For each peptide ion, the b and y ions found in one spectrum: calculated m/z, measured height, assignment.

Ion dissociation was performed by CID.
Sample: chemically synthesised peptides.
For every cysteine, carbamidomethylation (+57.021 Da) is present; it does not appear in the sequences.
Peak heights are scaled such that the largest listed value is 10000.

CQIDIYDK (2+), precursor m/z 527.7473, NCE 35
-----
262.140 = 1000 <y2>
289.096 = 3501 <b2>
383.703 = 200 <y6(2+)>
402.181 = 1801 <b3>
425.203 = 3000 <y3>
517.208 = 1200 <b4>
538.287 = 2200 <y4>
630.292 = 1000 <b5>
653.314 = 6299 <y5>
766.398 = 10000 <y6>
793.355 = 500 <b6>
894.457 = 300 <y7>
908.382 = 700 <b7>
-----

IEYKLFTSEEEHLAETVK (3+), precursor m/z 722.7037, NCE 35
-----
243.134 = 1140 <b2>
246.181 = 127 <y2>
347.229 = 886 <y3>
399.229 = 1013 <y7(2+)>
406.197 = 633 <b3>
448.250 = 127 <b7(2+)>
463.751 = 506 <y8(2+)>
476.271 = 633 <y4>
491.766 = 253 <b8(2+)>
528.272 = 506 <y9(2+)>
534.292 = 633 <b4>
547.309 = 2404 <y5>
592.793 = 506 <y10(2+)>
620.808 = 380 <b10(2+)>
636.309 = 2784 <y11(2+)>
647.376 = 1899 <b5>
660.393 = 2152 <y6>
685.330 = 1140 <b11(2+)>
686.833 = 3418 <y12(2+)>
753.859 = 759 <b12(2+)>
760.367 = 5949 <y13(2+)>
794.445 = 886 <b6>
797.452 = 2279 <y7>
810.401 = 1392 <b13(2+)>
816.909 = 10000 <y14(2+)>
845.920 = 886 <b14(2+)>
880.957 = 4558 <y15(2+)>
895.492 = 506 <b7>
910.441 = 2152 <b15(2+)>
926.494 = 1013 <y8>
960.965 = 1140 <b16(2+)>
962.489 = 9493 <y16(2+)>
982.524 = 253 <b8>
1010.499 = 759 <b17(2+)>
1027.010 = 633 <y17(2+)>
1055.537 = 633 <y9>
1111.567 = 380 <b9>
1184.579 = 380 <y10>
1240.610 = 380 <b10>
1271.611 = 380 <y11>
1369.652 = 506 <b11>
1372.659 = 253 <y12>
-----

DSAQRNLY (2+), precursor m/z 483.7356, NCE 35
-----
182.081 = 5098 <y1>
203.066 = 500 <b2>
274.103 = 300 <b3>
295.165 = 600 <y2>
336.657 = 300 <b6(2+)>
382.706 = 1801 <y6(2+)>
393.199 = 6602 <b7(2+)>
402.162 = 700 <b4>
409.208 = 400 <y3>
426.222 = 1000 <y7(2+)>
558.263 = 700 <b5>
565.309 = 1400 <y4>
672.306 = 1100 <b6>
693.368 = 1400 <y5>
764.405 = 900 <y6>
785.390 = 10000 <b7>
-----

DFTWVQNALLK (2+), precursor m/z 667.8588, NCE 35
-----
260.197 = 1100 <y2>
263.103 = 900 <b2>
364.150 = 2300 <b3>
373.281 = 1300 <y3>
444.318 = 1200 <y4>
486.287 = 800 <y8(2+)>
536.811 = 10000 <y9(2+)>
550.230 = 1500 <b4>
558.361 = 2900 <y5>
610.345 = 400 <y10(2+)>
649.298 = 5698 <b5>
686.420 = 8301 <y6>
777.357 = 1100 <b6>
785.488 = 8901 <y7>
891.400 = 700 <b7>
962.437 = 1300 <b8>
971.567 = 5400 <y8>
1072.615 = 2500 <y9>
1075.521 = 1801 <b9>
1188.605 = 2400 <b10>
-----

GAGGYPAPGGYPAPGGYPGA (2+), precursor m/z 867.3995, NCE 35
-----
244.129 = 500 <y3>
406.172 = 900 <b5>
407.193 = 500 <y4>
464.214 = 100 <y5>
503.225 = 200 <b6>
521.235 = 100 <y6>
574.262 = 3799 <b7>
618.288 = 6699 <y7>
671.315 = 700 <b8>
689.325 = 600 <y8>
728.336 = 700 <b9>
785.358 = 2500 <b10>
786.378 = 6602 <y9>
948.421 = 5601 <b11>
949.441 = 4199 <y10>
1006.463 = 1300 <y11>
1045.474 = 700 <b12>
1063.484 = 500 <y12>
1116.511 = 7700 <b13>
1160.537 = 8301 <y13>
1213.564 = 300 <b14>
1231.574 = 300 <y14>
1270.585 = 200 <b15>
1327.607 = 700 <b16>
1328.627 = 3701 <y15>
1490.670 = 10000 <b17>
1491.690 = 5298 <y16>
1548.712 = 100 <y17>
1644.744 = 100 <b19>
-----

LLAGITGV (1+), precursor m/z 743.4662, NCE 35
-----
227.175 = 200 <b2>
276.155 = 900 <y3>
298.213 = 400 <b3>
355.234 = 5098 <b4>
389.239 = 700 <y4>
446.261 = 1500 <y5>
468.318 = 10000 <b5>
517.298 = 6499 <y6>
569.366 = 8198 <b6>
626.387 = 8198 <b7>
630.382 = 500 <y7>
-----

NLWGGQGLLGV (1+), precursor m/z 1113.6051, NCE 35
-----
414.214 = 417 <b3>
586.356 = 278 <y6>
643.377 = 1250 <y7>
656.315 = 1111 <b6>
700.399 = 2639 <y8>
713.337 = 555 <b7>
826.421 = 4443 <b8>
886.478 = 5137 <y9>
939.505 = 10000 <b9>
996.526 = 3193 <b10>
999.562 = 555 <y10>
-----

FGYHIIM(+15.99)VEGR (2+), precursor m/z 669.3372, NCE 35
-----
232.140 = 1831 <y2>
304.147 = 423 <y5(2+)>
361.183 = 986 <y3>
368.160 = 423 <b3>
417.231 = 986 <y7(2+)>
439.715 = 423 <b7(2+)>
460.251 = 1691 <y4>
485.761 = 8872 <y8(2+)>
489.249 = 282 <b8(2+)>
505.219 = 3662 <b4>
553.771 = 1409 <b9(2+)>
567.292 = 3240 <y9(2+)>
582.281 = 282 <b10(2+)>
595.803 = 2253 <y10(2+)>
607.287 = 3662 <y5>
618.303 = 8027 <b5>
720.371 = 10000 <y6>
731.388 = 2676 <b6>
833.455 = 6763 <y7>
878.423 = 845 <b7>
970.514 = 1831 <y8>
977.491 = 986 <b8>
1106.534 = 2817 <b9>
1163.555 = 282 <b10>
-----